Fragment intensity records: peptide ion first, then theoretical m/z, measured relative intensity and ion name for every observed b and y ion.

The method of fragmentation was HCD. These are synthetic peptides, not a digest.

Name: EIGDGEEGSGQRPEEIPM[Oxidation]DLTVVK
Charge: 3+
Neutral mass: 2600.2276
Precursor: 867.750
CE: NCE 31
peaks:
{147.113, 84} <y_1+>
{173.128, 13} <y_3++>
{243.134, 57} <b_2+>
{246.181, 100} <y_2+>
{300.155, 9} <b_3+>
{345.250, 37} <y_3+>
{415.182, 7} <b_4+>
{446.297, 45} <y_4+>
{459.752, 61} <y_8++>
{559.381, 58} <y_5+>
{674.408, 12} <y_6+>
{693.863, 7} <y_12++>
{721.313, 7} <b_14++>
{771.913, 16} <y_13++>
{835.943, 6} <y_14++>
{864.453, 36} <y_15++>
{907.969, 29} <y_16++>
{918.496, 96} <y_8+>
{936.480, 90} <y_17++>
{1001.002, 69} <y_18++>
{1031.581, 10} <y_9+>
{1065.523, 28} <y_19++>
{1094.034, 41} <y_20++>
{1151.547, 24} <y_21++>
{1180.058, 78} <y_22++>
{1236.600, 6} <y_23++>
{1386.719, 15} <y_12+>
{1441.619, 42} <b_14+>
{1683.746, 9} <b_16+>
END

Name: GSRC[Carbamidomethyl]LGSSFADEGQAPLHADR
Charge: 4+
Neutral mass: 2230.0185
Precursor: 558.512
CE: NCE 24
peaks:
{175.119, 5} <y_1+>
{290.146, 2} <y_2+>
{354.693, 7} <y_6++>
{359.669, 2} <b_7++>
{361.183, 4} <y_3+>
{390.212, 7} <y_7++>
{403.185, 5} <b_8++>
{403.527, 4} <y_11+++>
{427.206, 8} <y_12+++>
{476.229, 14} <y_13+++>
{476.719, 8} <b_9++>
{482.752, 44} <y_9++>
{498.242, 14} <y_4+>
{505.239, 6} <y_14+++>
{512.237, 7} <b_10++>
{547.273, 41} <y_10++>
{569.751, 7} <b_11++>
{574.277, 5} <b_5+>
{604.786, 100} <y_11++>
{611.326, 2} <y_5+>
{631.298, 12} <b_6+>
{634.272, 3} <b_12++>
{640.305, 95} <y_12++>
{708.379, 26} <y_6+>
{713.839, 24} <y_13++>
{718.330, 13} <b_7+>
{757.355, 12} <y_14++>
{779.416, 12} <y_7+>
{800.871, 4} <y_15++>
{805.362, 25} <b_8+>
{829.382, 2} <y_16++>
{952.431, 13} <b_9+>
{964.496, 3} <y_9+>
{1023.468, 2} <b_10+>
{1093.538, 2} <y_10+>
{1138.495, 2} <b_11+>
END

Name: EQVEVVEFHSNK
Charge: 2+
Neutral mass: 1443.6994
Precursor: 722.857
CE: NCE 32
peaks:
{147.113, 9} <y_1+>
{258.108, 100} <b_2+>
{261.156, 12} <y_2+>
{348.188, 33} <y_3+>
{357.177, 20} <b_3+>
{381.182, 1} <y_6++>
{430.717, 3} <y_7++>
{480.251, 6} <y_8++>
{485.247, 53} <y_4+>
{486.219, 16} <b_4+>
{544.772, 5} <y_9++>
{585.288, 6} <b_5+>
{594.306, 7} <y_10++>
{632.315, 47} <y_5+>
{658.336, 1} <y_11++>
{684.356, 1} <b_6+>
{761.358, 53} <y_6+>
{813.399, 6} <b_7+>
{860.426, 99} <y_7+>
{959.495, 71} <y_8+>
{1088.537, 81} <y_9+>
{1097.526, 2} <b_9+>
{1187.605, 65} <y_10+>
{1298.601, 3} <b_11+>
END

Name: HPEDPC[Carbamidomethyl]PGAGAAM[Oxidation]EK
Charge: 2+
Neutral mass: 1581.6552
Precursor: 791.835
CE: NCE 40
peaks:
{147.113, 27} <y_1+>
{235.119, 100} <b_2+>
{276.155, 11} <y_2+>
{423.191, 16} <y_3+>
{479.188, 19} <b_4+>
{481.195, 7} <b_9++>
{494.228, 12} <y_4+>
{509.706, 13} <b_10++>
{545.225, 7} <b_11++>
{622.286, 11} <y_6+>
{693.324, 6} <y_7+>
{736.272, 17} <b_6+>
{847.398, 36} <y_9+>
{1018.405, 6} <b_10+>
{1089.442, 8} <b_11+>
{1104.481, 18} <y_11+>
{1160.479, 7} <b_12+>
END

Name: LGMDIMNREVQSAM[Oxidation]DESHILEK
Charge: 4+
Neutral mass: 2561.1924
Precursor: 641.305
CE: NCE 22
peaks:
{147.113, 20} <y_1+>
{171.113, 19} <b_2+>
{417.180, 14} <b_4+>
{466.228, 7} <b_8++>
{530.264, 6} <b_5+>
{594.782, 6} <y_10++>
{596.625, 8} <y_15+++>
{634.639, 18} <y_16+++>
{638.298, 27} <y_11++>
{644.313, 10} <b_11++>
{678.319, 43} <y_17+++>
{702.327, 19} <y_12++>
{716.014, 28} <y_18+++>
{726.414, 6} <y_6+>
{751.861, 7} <y_13++>
{754.356, 66} <y_19+++>
{798.036, 51} <y_20+++>
{806.036, 5} <b_21+++>
{816.383, 10} <y_14++>
{817.043, 100} <y_21+++>
END